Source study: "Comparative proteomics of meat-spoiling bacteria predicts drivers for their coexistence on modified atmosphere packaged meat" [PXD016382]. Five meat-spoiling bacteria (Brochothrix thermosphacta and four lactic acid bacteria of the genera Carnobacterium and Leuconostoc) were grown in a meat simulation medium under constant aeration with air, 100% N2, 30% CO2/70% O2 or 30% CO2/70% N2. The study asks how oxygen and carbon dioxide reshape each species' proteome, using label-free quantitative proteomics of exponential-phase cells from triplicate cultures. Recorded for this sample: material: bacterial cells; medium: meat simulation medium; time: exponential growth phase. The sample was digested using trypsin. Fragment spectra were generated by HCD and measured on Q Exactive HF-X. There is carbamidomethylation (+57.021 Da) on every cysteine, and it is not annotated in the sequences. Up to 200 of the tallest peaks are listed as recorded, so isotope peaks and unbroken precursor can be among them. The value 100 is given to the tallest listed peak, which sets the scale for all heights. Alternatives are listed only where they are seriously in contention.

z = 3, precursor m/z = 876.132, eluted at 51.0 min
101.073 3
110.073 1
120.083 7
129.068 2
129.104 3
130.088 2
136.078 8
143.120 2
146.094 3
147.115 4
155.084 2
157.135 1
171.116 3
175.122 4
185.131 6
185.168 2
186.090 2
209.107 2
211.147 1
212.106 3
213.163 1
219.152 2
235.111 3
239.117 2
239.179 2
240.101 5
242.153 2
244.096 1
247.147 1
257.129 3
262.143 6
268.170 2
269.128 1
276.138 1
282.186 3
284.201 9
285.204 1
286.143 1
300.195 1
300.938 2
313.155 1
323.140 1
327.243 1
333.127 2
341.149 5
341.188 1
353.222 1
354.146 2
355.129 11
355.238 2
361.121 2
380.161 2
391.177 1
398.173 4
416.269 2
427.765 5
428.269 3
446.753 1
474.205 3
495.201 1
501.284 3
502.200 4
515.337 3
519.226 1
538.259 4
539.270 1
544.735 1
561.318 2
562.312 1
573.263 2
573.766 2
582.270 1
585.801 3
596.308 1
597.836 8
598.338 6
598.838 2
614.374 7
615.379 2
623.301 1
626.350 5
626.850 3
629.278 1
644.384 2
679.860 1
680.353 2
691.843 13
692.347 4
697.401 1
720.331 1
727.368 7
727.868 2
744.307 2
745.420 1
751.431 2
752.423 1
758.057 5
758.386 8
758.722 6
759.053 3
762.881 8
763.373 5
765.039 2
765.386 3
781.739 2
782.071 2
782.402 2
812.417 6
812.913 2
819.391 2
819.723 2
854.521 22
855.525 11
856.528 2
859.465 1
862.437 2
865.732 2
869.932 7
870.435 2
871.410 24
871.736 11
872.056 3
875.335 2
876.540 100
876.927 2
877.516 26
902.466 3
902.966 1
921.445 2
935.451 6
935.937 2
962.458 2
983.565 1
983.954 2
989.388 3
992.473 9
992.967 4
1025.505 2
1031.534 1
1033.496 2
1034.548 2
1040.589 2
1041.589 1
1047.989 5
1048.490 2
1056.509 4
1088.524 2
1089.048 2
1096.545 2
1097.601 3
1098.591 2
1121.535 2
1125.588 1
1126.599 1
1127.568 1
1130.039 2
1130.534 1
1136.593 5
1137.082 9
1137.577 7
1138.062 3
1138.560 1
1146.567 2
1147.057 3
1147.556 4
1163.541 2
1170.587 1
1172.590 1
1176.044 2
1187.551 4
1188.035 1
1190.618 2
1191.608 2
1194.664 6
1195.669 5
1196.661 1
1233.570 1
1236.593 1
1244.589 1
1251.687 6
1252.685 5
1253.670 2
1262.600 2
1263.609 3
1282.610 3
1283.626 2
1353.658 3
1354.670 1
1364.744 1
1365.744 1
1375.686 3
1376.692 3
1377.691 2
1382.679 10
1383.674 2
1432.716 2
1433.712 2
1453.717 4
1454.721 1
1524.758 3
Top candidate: ANM(+15.99)YQSLHTTVIGPGGEPLEVQIR [secure]
PTMs: oxidation on M3
Formula: C114H184N32O37S
Calculated mass: 2625.3221 Da
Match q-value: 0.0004
From protein: GTP pyrophosphokinase (rsh, A0A1D2KV69)
Organism: Brochothrix thermosphacta
Precursor neutral mass: 2625.374 Da
Residues whose order the peaks leave open: A1-N2, Y4-T10, Q22-I23
Marked peaks: 854.521 (y7+), 855.525 (y7+ M+1), 136.078 (imm Y), 597.836 (y11++), 1251.687 (y12+), 1194.664 (y11+), 598.338 (y11++ M+1), 935.451 (b18++), 341.149 (internal-PGGE), 1195.669 (y11+ M+1), 626.350 (y12++), 1252.685 (y12+ M+1), 427.765 (y7++), 175.122 (y1+), 212.106 (internal-GPG), 1097.601 (y10+), 1376.692 (b12+ M+1), 626.850 (y12++ M+1), 1375.686 (b12+), 515.337 (y4+), 101.073 (imm Q), 765.386 (b14++), 428.269 (y7++ M+1), 1263.609 (b11+ M+1), 856.528 (y7+ M+2), 1262.600 (b11+), 644.384 (y5+), 573.263 (b10-H2O++), 1040.589 (y9+), 333.127 (b3+), 1432.716 (b13+), 598.838 (y11++ M+2), 1433.712 (b13+ M+1), 1163.541 (b10+), 573.766 (b10-H2O++ M+1), 416.269 (y3+), 1377.691 (b12+ M+2), 186.090 (b2+), 268.170 (internal-IGP), 983.565 (y8+), 1196.661 (y11+ M+2), 269.128 (b3-CH4SO+), 244.096 (internal-GGE), 110.073 (imm H), 1041.589 (y9+ M+1), 582.270 (b10++), 1244.589 (b11-H2O+)